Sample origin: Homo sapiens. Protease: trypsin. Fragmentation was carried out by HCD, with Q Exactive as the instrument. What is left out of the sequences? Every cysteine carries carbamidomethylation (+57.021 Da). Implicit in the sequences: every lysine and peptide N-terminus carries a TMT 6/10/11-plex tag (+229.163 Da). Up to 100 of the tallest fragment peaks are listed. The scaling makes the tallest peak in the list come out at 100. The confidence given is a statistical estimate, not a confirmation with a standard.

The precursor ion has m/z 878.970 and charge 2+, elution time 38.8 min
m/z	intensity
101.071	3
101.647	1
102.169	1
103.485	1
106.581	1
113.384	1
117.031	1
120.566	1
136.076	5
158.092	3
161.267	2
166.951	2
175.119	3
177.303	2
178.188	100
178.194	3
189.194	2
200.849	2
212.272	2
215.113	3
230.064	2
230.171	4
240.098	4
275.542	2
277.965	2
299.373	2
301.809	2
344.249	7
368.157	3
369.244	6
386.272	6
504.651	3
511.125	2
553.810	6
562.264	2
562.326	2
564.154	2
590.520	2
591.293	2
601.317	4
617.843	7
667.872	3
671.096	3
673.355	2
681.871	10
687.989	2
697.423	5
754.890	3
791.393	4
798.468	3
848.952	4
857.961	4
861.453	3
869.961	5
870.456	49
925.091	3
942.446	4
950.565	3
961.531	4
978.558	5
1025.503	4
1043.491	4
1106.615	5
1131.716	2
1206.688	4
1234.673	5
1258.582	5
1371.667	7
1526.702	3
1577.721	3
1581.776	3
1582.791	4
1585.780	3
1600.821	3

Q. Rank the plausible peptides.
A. RISQTYQQQYGR
Assignment confidence: 99%

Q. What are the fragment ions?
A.
- prec-NH3++, 870.46
- b9++, 681.87
- y11, 1371.67
- b8++, 617.84
- b7++, 553.81
- b1, 386.27
- b8, 1234.67
- prec-H2O++, 869.96
- y10, 1258.58
- b4-NH3, 697.42
- b6, 978.56
- Imm-Y, 136.08
- b7, 1106.62
- a8, 1206.69
- y7, 942.45
- y8, 1043.49
- cleaved tag, 230.17
- b6-NH3, 961.53
- b5-NH3, 798.47
- y2-NH3, 215.11
- Imm-Q, 101.07
- y1, 175.12
- a6, 950.57
- y1-NH3, 158.09
- b10-NH3++, 754.89
- b9-NH3++, 673.36

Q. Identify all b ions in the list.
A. b1, b6, b7, b8 and b9.

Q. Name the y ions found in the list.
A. y1, y7, y8, y10 and y11.

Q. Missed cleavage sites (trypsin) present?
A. No cut occurred after R1, so the count is 1.

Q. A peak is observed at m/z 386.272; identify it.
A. What appears at m/z 386.272 is b1, namely the first residue (R), charge 1+.